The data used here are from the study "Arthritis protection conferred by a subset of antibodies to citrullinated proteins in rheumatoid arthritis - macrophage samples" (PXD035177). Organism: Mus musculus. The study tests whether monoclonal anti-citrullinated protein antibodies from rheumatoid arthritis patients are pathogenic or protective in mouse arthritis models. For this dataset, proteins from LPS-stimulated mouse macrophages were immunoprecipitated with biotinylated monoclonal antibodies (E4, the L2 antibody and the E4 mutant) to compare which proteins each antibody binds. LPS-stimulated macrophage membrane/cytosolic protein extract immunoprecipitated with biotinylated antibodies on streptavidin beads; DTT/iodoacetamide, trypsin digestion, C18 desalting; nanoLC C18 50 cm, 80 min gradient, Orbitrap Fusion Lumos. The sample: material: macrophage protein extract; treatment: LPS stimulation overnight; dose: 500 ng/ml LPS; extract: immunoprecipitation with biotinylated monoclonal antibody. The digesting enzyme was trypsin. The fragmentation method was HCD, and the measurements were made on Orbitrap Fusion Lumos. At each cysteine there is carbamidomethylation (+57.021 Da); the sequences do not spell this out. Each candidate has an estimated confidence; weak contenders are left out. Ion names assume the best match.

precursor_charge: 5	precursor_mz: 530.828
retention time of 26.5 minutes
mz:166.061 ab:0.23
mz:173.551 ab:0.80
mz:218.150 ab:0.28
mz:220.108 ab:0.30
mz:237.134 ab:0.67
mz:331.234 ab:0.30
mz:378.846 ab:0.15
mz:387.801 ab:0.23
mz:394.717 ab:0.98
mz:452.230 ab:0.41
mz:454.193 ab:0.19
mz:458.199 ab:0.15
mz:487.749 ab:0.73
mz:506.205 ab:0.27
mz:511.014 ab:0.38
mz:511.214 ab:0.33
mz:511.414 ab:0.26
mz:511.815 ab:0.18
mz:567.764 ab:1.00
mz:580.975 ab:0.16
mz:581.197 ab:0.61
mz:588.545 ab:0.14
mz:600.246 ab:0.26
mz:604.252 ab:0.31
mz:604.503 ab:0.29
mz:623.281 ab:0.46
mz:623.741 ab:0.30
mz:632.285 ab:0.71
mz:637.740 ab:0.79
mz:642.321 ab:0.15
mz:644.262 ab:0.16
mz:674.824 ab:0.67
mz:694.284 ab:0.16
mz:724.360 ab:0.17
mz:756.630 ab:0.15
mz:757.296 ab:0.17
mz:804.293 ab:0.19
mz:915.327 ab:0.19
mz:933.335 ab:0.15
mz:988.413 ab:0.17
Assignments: 567.764 is y10++, 394.717 is y7++, 637.740 is b10++, 487.749 is y9++, 632.285 is y11++, 237.134 is b2, 581.197 is b9++, 623.281 is y11-H2O++, 452.230 is y8++, 511.014 is y21^5, 511.214 is y21^5 iso1, 331.234 is y3, 218.150 is y2, 506.205 is b12+++, 511.414 is y21^5 iso2, 387.801 is b9+++, 694.284 is b11++, 458.199 is int. ADDR, 378.846 is y10+++
Suggested sequence: VHKECCHGDLLECADDRADLAK + a calcium ion in place of two protons (+37.947 Da) (site open) 0.40
Observed mass: 2649.104 Da